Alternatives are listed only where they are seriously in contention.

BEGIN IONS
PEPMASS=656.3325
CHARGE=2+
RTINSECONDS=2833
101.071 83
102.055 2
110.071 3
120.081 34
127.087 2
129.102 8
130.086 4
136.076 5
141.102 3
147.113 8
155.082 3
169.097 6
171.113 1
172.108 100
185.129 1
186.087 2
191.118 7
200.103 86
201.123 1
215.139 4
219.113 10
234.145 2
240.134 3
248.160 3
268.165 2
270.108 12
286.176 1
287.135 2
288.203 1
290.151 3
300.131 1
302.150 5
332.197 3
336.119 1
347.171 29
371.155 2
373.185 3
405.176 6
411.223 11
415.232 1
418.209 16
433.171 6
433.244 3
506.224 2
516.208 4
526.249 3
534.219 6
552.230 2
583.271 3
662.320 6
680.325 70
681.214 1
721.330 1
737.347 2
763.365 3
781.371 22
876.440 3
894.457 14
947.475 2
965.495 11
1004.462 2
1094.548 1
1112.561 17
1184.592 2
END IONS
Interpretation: [+57.0215]-AAFALTPGDYTK
Confidence: moderate, 70%
Could also be: something unlisted (very low, 30%)
Annotated peaks: 101.07 a1, 120.08 imm F, 127.09 int. PG-CO, 129.10 y1-H2O, 130.09 y1-NH3, 136.08 imm Y, 147.11 y1, 155.08 int. PG, 172.11 a2, 185.13 int. AL, 191.12 int. AF-CO, 200.10 b2, 215.14 int. LT, 219.11 int. AF, 248.16 y2, 268.17 int. ALT-H2O, 270.11 int. PGD, 286.18 int. ALT, 290.15 int. AFA, 332.20 int. FAL, 336.12 int. GDY, 347.17 b3, 371.16 int. TPGD, 411.22 y3, 418.21 b4, 433.17 int. PGDY, 433.24 int. FALT, 526.25 y4, 534.22 int. PGDYT, 583.27 y5, 662.32 y6-H2O, 680.33 y6, 763.37 y7-H2O, 781.37 y7, 876.44 y8-H2O, 894.46 y8, 947.48 y9-H2O, 965.50 y9, 1094.55 y10-H2O, 1112.56 y10

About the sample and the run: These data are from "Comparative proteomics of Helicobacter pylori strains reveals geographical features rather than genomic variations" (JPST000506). Sample details: organism: Helicobacter pylori. The proteins had been digested by trypsin.